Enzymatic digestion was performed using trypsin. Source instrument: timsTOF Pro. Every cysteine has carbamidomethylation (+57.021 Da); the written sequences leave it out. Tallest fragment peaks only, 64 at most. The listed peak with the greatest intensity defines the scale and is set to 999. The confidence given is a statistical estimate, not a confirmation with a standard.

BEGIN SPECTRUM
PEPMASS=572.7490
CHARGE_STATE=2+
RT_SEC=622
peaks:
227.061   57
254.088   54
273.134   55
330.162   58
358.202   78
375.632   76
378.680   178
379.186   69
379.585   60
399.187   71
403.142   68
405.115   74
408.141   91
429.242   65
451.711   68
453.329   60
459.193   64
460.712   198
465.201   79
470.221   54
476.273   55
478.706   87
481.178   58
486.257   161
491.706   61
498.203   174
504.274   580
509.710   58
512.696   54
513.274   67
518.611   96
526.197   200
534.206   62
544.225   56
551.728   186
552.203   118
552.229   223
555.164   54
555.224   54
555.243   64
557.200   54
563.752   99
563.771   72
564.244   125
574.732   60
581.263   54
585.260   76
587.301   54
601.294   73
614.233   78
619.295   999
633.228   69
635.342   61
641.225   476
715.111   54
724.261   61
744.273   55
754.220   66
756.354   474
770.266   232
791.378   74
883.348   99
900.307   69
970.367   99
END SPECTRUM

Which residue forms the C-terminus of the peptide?
It is arginine (R).

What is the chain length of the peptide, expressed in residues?
Length: 9 residues.

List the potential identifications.
1) [Gln->pyro-Glu]-QNYHDELSR: confident, 99%

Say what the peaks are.
619.295 -> y5; 504.274 -> y4; 641.225 -> b5; 756.354 -> y6; 770.266 -> b6; 526.197 -> b4; 378.680 -> y6 2+; 498.203 -> a4; 486.257 -> y4-H2O; 883.348 -> b7; 970.367 -> b8; 358.202 -> y3-NH3; 601.294 -> y5-H2O; 330.162 -> int ELS

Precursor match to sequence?
Error in ppm: -9.6 (calculated m/z 572.7545).